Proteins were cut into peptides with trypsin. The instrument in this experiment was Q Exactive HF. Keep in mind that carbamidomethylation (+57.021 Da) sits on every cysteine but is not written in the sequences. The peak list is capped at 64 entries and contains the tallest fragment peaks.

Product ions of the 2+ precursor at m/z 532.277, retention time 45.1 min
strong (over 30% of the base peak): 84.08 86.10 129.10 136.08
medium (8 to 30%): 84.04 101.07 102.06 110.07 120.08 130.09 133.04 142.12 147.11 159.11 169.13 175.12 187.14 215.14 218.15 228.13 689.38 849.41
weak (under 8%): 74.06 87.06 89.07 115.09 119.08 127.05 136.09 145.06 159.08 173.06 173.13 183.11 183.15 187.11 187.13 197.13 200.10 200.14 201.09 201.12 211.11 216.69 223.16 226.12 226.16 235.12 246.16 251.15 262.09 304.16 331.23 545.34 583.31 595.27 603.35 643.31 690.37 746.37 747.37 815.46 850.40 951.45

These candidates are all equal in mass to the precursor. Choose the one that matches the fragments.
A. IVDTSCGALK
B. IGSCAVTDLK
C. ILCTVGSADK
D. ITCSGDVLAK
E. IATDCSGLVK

Choose D, ITCSGDVLAK.

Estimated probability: 0.99
Explained peaks:
| m/z | ion |
|---|---|
| 86.10 | imm(L/I) |
| 129.10 | y1-H2O |
| 84.08 | imm(K-NH3) |
| 187.14 | a2 |
| 147.11 | y1 |
| 133.04 | imm(C(cam)) |
| 849.41 | y8 |
| 689.38 | y7 |
| 130.09 | y1-NH3 |
| 215.14 | b2 |
| 218.15 | y2 |
| 545.34 | y5 |
| 74.06 | imm(T) |
| 200.14 | y2-H2O |
| 201.12 | y2-NH3 |
| 197.13 | b2-H2O |
| 331.23 | y3 |